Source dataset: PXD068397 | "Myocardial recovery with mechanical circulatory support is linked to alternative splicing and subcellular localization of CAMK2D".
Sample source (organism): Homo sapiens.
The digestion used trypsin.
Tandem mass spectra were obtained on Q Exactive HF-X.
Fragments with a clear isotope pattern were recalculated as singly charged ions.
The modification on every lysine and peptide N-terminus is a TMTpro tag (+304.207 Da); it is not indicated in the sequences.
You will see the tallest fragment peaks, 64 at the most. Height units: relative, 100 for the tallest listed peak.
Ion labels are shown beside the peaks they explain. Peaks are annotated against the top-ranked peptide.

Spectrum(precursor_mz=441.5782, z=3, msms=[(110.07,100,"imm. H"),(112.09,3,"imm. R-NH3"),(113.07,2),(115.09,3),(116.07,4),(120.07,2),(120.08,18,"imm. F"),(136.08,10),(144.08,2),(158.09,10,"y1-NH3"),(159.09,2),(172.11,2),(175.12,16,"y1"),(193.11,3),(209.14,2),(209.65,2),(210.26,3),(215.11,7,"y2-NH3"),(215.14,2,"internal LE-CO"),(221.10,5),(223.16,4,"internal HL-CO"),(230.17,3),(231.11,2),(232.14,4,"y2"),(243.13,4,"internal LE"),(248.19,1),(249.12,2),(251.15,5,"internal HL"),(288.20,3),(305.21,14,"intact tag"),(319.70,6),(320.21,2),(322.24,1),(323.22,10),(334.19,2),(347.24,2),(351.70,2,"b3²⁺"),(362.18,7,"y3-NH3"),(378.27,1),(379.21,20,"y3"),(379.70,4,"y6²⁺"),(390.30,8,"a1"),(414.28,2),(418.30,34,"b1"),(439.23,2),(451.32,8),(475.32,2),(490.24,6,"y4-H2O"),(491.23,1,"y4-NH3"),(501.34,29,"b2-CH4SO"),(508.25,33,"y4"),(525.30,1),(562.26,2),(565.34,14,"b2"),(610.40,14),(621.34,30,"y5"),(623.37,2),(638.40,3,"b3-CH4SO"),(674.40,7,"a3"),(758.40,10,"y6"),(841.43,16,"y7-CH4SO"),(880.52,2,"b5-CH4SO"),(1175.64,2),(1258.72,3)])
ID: LM(+15.99)HLEFGR - 99%
Modifications: oxidation on M2
Formula: C53[13C]7H96N14[15N]2O15S
Precursor mass error: -0.7 ppm
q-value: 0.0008
Neutral mass: 1321.713 Da